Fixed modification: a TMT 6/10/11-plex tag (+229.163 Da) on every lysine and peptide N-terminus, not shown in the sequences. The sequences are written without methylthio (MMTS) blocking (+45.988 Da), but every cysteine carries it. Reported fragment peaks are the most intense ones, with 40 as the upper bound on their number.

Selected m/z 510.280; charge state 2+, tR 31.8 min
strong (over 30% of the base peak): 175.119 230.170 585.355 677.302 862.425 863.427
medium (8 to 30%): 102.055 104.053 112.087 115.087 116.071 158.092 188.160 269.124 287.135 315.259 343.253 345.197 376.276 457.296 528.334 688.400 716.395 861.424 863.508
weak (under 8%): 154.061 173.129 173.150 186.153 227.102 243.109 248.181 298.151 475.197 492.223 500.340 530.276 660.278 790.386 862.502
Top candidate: IGGAGMER
Confidence: 99%
Could also be: none in contention
Molecular formula: C39[13C]4H75N12[15N]O13S
Backbone bonds with an ion: 6 of 7
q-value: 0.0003
Neutral mass: 1018.545 Da
Marked peaks:
175.119  y1 +R
492.223  y4 +GME
677.302  y7 +GGA
343.253  b1 +I
457.296  b3 +GG
528.334  b4 +A
585.355  b5 +G
716.395  b6 +M
158.092  y1-NH3
287.135  y2-NH3
475.197  y4-NH3
660.278  y7-NH3
315.259  a1
500.340  a4
688.400  a6
243.109  GGAG internal
102.055  imm E
104.053  imm M
112.087  imm R-NH3
230.170  cleaved tag

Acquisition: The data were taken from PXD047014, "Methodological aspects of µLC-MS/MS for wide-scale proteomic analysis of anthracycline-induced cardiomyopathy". Source species: Oryctolagus cuniculus. Sample conditions: strain: New Zealand White; material: left ventricular myocardium; tmt channels: daunorubicin-treated and saline control, 3 animals each. The digestion used trypsin. Setup: Q Exactive, HCD.